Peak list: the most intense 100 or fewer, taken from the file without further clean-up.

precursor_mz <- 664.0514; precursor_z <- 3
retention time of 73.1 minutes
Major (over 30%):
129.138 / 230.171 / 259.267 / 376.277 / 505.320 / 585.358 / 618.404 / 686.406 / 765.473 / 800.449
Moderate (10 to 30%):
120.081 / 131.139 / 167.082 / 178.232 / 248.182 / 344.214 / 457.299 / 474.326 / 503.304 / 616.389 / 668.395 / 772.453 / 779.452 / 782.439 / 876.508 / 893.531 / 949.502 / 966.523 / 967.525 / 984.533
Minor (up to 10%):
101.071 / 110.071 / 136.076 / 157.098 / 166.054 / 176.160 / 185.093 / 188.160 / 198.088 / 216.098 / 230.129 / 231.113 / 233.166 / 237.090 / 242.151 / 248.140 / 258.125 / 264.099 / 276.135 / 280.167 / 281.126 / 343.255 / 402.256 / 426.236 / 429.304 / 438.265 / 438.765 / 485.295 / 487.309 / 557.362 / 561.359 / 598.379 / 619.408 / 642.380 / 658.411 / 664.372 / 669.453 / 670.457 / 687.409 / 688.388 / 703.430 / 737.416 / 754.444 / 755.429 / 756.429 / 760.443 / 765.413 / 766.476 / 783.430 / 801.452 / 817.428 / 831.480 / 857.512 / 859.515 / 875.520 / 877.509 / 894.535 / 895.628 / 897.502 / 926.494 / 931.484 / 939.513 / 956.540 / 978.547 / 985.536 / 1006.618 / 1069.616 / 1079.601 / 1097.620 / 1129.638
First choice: [TMT6plex]-NLQTNPSIQFLEK[TMT6plex]
Chance of being right: 0.99
Calculated mass: 1989.1301 Da
Precursor mass error: +1.2 ppm
Matched intensity: 71%
Organism: Bacillus subtilis
Residues whose order the peaks leave open: none
Labelled peaks: y1+ 376.277, y2+ 505.320, y3+ 618.404, y4+ 765.473, y5+ 893.531, y6+ 1006.618, b1+ 344.214, b2+ 457.299, b3+ 585.358, b4+ 686.406, b5+ 800.449, b6+ 897.502, b7+ 984.533, b8+ 1097.620, y2-H2O+ 487.309, y5-H2O+ 875.520, y5-NH3+ 876.508, y5-H2O++ 438.265, b4-H2O+ 668.395, b5-H2O+ 782.439, b7-H2O+ 966.523, b8-H2O+ 1079.601, a2+ 429.304, a3+ 557.362, a4+ 658.411, a5+ 772.453, a7+ 956.540, int. PS-CO 157.098, int. PS-H2O 167.082, int. PS 185.093, int. TN-H2O 198.088, int. TN 216.098, int. LQ 242.151, int. QF-CO 248.140, int. QF 276.135, int. PSIQ 426.236, imm. Q 101.071, imm. F 120.081, whole tag 230.171, reporter ion 129.138, reporter ion 131.139, y3+ isotope 619.408, b4+ isotope 687.409, y4+ isotope 766.476, b5+ isotope 801.452, y5-NH3+ isotope 877.509, y5+ isotope 894.535, b7-H2O+ isotope 967.525, b7+ isotope 985.536

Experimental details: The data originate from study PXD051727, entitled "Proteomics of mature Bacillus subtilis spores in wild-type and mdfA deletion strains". Organism: Bacillus subtilis PY79. Experimental condition: strain: PY79; material: mature spores; extract: high pH reversed-phase peptide fraction; fraction: 6. Cleavage enzyme: trypsin. The mass spectrometer used for acquisition was Orbitrap Fusion.